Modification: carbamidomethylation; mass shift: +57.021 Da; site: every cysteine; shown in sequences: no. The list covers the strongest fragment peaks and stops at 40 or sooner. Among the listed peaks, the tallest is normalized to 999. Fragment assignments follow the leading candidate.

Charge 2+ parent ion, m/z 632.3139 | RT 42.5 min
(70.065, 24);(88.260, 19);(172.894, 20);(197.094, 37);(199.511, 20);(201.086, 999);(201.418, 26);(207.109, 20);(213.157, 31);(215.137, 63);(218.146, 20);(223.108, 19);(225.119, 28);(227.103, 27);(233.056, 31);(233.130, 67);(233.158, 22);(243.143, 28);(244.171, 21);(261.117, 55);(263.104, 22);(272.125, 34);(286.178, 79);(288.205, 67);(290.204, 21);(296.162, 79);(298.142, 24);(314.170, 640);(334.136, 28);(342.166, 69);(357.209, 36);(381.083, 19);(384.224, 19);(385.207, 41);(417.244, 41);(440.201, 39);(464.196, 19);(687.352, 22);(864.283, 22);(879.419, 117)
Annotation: y2 288.205 | y3 417.244 | y7 879.419 | b2 201.086 | b3 314.170 | b4 385.207 | b3-H2O 296.162 | a3 286.178 | a4 357.209 | imm. P 70.065
Proposed peptide: AQ[+0.9840]LAPYSDELR [fairly high]
Modified residues: deamidation on Q2; Chemical formula: C55H86N14O20; Monoisotopic mass: 1262.6143 Da; Precursor error: -0.8 ppm; Explained intensity: 70%; Backbone bonds with an ion: 5 of 10; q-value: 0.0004; Order not shown by the fragments: A1-Q2, P5-D8, L10-R11

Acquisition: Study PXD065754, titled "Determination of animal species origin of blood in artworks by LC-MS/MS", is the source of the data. Sample details: extract: tryptic peptide digest. Digestion of the proteins employed trypsin. Mass spectrometer used: timsTOF HT.